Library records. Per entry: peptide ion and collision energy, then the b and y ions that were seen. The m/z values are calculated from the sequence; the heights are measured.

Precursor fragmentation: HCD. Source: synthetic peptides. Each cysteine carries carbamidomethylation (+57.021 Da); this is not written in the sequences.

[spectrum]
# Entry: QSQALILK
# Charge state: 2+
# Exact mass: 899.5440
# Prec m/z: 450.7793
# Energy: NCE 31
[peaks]
    (147.113) 76 y1
    (216.098) 10 b2
    (260.197) 100 y2
    (373.281) 40 y3
    (415.194) 3 b4
    (486.365) 23 y4
    (528.278) 3 b5
    (557.402) 35 y5
    (685.461) 7 y6
    (772.493) 9 y7

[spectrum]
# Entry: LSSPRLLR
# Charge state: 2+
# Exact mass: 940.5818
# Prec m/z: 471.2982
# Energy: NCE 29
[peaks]
    (175.119) 100 y1
    (201.123) 30 b2
    (288.203) 8 y2
    (327.724) 25 y5²⁺
    (371.240) 20 y6²⁺
    (401.287) 14 y3
    (414.756) 24 y7²⁺
    (541.309) 8 b5
    (654.393) 11 b6
    (741.473) 3 y6
    (767.477) 57 b7
    (828.505) 7 y7

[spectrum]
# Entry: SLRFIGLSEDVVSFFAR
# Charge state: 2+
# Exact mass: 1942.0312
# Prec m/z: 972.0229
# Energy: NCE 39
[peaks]
    (175.119) 68 y1
    (201.123) 41 b2
    (246.156) 9 y2
    (357.224) 37 b3
    (393.224) 9 y3
    (504.293) 8 b4
    (540.293) 10 y4
    (559.796) 15 b10²⁺
    (609.330) 3 b11²⁺
    (617.377) 11 b5
    (627.325) 13 y5
    (674.398) 8 b6
    (726.393) 11 y6
    (787.482) 17 b7
    (825.462) 64 y7
    (874.515) 5 b8
    (940.489) 22 y8
    (1003.557) 10 b9
    (1069.531) 9 y9
    (1118.584) 100 b10
    (1156.563) 28 y10
    (1217.652) 16 b11
    (1269.647) 11 y11
    (1316.721) 6 b12
    (1326.669) 62 y12
    (1403.753) 8 b13
    (1439.753) 21 y13
    (1550.821) 5 b14
    (1586.821) 20 y14

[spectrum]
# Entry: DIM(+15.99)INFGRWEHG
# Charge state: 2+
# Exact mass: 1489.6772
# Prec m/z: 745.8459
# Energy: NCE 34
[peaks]
    (213.098) 93 y2
    (229.118) 62 b2
    (342.141) 10 y3
    (376.154) 100 b3
    (444.709) 3 y7²⁺
    (489.238) 4 b4
    (501.731) 10 y8²⁺
    (528.220) 8 y4
    (558.273) 12 y9²⁺
    (603.281) 3 b5
    (631.790) 22 y10²⁺
    (684.321) 5 y5
    (688.332) 5 y11²⁺
    (708.330) 5 b11²⁺
    (741.343) 41 y6
    (750.349) 2 b6
    (888.411) 42 y7
    (963.472) 4 b8
    (1002.454) 82 y8
    (1115.538) 41 y9
    (1149.551) 3 b9
    (1262.573) 5 y10
    (1278.594) 12 b10

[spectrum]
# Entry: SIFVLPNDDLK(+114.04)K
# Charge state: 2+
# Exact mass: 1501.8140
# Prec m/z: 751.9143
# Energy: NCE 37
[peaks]
    (147.113) 5 y1
    (201.123) 67 b2
    (348.192) 100 b3
    (389.251) 41 y2
    (447.260) 18 b4
    (472.246) 15 y7²⁺
    (502.335) 19 y3
    (528.788) 2 y8²⁺
    (560.344) 1 b5
    (617.362) 14 y4
    (732.389) 10 y5
    (846.432) 13 y6
    (886.467) 3 b8
    (943.484) 95 y7
    (1056.568) 23 y8
    (1155.637) 5 y9
    (1302.705) 3 y10

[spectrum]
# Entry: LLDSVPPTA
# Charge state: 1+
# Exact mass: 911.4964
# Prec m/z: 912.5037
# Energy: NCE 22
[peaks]
    (385.208) 100 y4
    (484.277) 2 y5
    (528.303) 4 b5
    (625.356) 1 b6
    (823.456) 1 b8

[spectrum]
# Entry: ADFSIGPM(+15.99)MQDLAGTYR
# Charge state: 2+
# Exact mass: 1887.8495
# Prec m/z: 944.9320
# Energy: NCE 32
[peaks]
    (175.119) 17 y1
    (187.071) 17 b2
    (334.140) 26 b3
    (338.182) 16 y2
    (421.172) 31 b4
    (439.230) 7 y3
    (496.251) 41 y4
    (534.256) 3 b5
    (567.289) 36 y5
    (649.797) 46 y11²⁺
    (678.308) 21 y12²⁺
    (680.373) 47 y6
    (734.850) 7 y13²⁺
    (795.400) 40 y7
    (923.458) 41 y8
    (1054.499) 40 y9
    (1201.534) 10 y10
    (1298.587) 37 y11
    (1355.608) 100 y12
    (1468.692) 6 y13
    (1555.724) 4 y14

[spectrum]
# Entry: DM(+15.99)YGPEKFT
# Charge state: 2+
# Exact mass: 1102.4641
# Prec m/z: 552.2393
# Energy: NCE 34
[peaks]
    (120.066) 41 y1
    (263.070) 100 b2
    (267.134) 19 y2
    (311.166) 4 y5²⁺
    (395.229) 21 y3
    (421.208) 3 y7²⁺
    (426.133) 11 b3
    (483.154) 5 b4
    (524.271) 4 y4
    (621.324) 18 y5
    (678.346) 24 y6
    (709.250) 4 b6
    (837.345) 2 b7
    (841.409) 20 y7
    (984.413) 3 b8

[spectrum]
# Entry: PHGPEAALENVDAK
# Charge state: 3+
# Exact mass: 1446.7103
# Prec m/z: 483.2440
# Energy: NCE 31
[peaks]
    (147.113) 9 y1
    (218.150) 33 y2
    (235.119) 19 b2
    (259.622) 4 b5²⁺
    (292.140) 8 b3
    (295.140) 16 b6²⁺
    (330.659) 12 b7²⁺
    (333.177) 28 y3
    (389.193) 1 b4
    (394.711) 3 y7²⁺
    (432.245) 12 y4
    (518.236) 17 b5
    (546.288) 45 y5
    (589.273) 62 b6
    (660.310) 100 b7
    (675.331) 73 y6
    (773.394) 15 b8
    (788.415) 34 y7
    (859.452) 7 y8
    (902.437) 4 b9

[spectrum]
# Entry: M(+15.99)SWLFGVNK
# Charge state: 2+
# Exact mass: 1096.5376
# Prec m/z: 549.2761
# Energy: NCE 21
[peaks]
    (147.113) 12 y1
    (235.075) 48 b2
    (261.156) 39 y2
    (360.224) 4 y3
    (417.246) 58 y4
    (421.154) 54 b3
    (432.242) 5 y7²⁺
    (534.238) 31 b4
    (564.314) 100 y5
    (677.398) 78 y6
    (681.307) 12 b5
    (738.328) 5 b6
    (837.396) 13 b7
    (863.477) 62 y7
    (950.509) 17 y8

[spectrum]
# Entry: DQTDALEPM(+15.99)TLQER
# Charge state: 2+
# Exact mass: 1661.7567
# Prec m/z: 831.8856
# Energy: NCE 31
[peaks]
    (175.119) 4 y1
    (244.093) 32 b2
    (304.162) 4 y2
    (345.140) 7 b3
    (432.220) 8 y3
    (445.724) 5 y7²⁺
    (460.167) 9 b4
    (531.205) 13 b5
    (545.304) 4 y4
    (644.289) 7 b6
    (646.352) 5 y5
    (773.331) 5 b7
    (793.387) 1 y6
    (890.440) 100 y7
    (1019.483) 37 y8
    (1132.567) 20 y9
    (1203.604) 9 y10
    (1318.631) 8 y11
    (1419.678) 5 y12

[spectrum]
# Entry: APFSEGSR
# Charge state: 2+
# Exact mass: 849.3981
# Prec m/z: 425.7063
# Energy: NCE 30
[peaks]
    (169.097) 25 b2
    (175.119) 6 y1
    (262.151) 1 y2
    (316.166) 3 b3
    (319.172) 16 y3
    (341.661) 2 y6²⁺
    (390.188) 75 y7²⁺
    (403.198) 1 b4
    (448.215) 16 y4
    (535.247) 91 y5
    (682.315) 100 y6
    (779.368) 11 y7

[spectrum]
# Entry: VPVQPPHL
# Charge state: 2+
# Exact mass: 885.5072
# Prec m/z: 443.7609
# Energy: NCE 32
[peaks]
    (132.102) 14 y1
    (197.128) 33 b2
    (269.161) 17 y2
    (296.166) 2 y5²⁺
    (296.197) 3 b3
    (366.214) 18 y3
    (378.214) 5 b7²⁺
    (394.227) 60 y7²⁺
    (424.255) 4 b4
    (463.266) 100 y4
    (591.325) 14 y5
    (618.361) 2 b6
    (690.393) 14 y6
    (787.446) 15 y7

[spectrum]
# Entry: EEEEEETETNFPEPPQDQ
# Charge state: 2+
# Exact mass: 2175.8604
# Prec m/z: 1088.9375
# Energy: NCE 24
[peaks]
    (147.076) 2 y1
    (259.092) 3 b2
    (388.135) 4 b3
    (487.215) 4 y4
    (517.178) 2 b4
    (584.267) 100 y5
    (646.220) 4 b5
    (775.263) 5 b6
    (810.363) 33 y7
    (876.310) 4 b7
    (957.431) 16 y8
    (1005.353) 7 b8
    (1071.474) 6 y9
    (1106.401) 5 b9
    (1172.522) 10 y10
    (1220.444) 6 b10
    (1367.512) 23 b11
    (1593.608) 9 b13